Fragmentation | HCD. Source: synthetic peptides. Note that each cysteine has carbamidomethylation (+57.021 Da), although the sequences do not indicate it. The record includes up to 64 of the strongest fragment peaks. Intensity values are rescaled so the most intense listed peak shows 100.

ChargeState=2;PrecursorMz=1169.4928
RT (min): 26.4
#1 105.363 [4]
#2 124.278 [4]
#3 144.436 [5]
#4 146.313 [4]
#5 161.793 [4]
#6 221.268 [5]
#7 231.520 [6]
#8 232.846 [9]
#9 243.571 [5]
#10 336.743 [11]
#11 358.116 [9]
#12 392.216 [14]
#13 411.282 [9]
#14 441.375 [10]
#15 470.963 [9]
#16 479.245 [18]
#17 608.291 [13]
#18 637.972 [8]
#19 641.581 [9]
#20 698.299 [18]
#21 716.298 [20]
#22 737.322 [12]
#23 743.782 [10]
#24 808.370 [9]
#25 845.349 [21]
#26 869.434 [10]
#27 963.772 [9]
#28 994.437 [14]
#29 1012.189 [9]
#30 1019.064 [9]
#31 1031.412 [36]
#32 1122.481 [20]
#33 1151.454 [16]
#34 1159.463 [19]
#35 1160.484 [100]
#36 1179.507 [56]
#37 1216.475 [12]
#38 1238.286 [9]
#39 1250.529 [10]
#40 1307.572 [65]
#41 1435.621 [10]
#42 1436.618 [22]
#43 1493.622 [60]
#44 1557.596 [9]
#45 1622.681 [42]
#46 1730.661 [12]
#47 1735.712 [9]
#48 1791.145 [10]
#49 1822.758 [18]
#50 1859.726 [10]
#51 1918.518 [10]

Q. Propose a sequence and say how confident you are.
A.
  AADEESLEGEGAGGADAAEESSGTK: very high

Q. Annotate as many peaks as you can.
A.
y4 392.216
y5 +S 479.245
y6 +E 608.291
y7 +E 737.322
y8 +A 808.370
y10 +DA 994.437
y12 +GA 1122.481
y13 +G 1179.507
y14 +A 1250.529
y15 +G 1307.572
y16 +E 1436.618
y17 +G 1493.622
y18 +E 1622.681
y20 +SL 1822.758
b7 716.298
b8 +E 845.349
b10 +GE 1031.412
b12 +GA 1159.463
b13 +G 1216.475
b20 1859.726
b7-H2O 698.299
p-H2O^2 1160.484

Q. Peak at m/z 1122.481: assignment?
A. m/z 1122.481 is due to y12, that is, the last 12 residues (GADAAEESSGTK), charge 1+.

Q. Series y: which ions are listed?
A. y4, y5, y6, y7, y8, y10, y12, y13, y14, y15, y16, y17, y18 and y20.

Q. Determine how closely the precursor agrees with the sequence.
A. The computed m/z is 1169.4937; the error is therefore -0.7 ppm.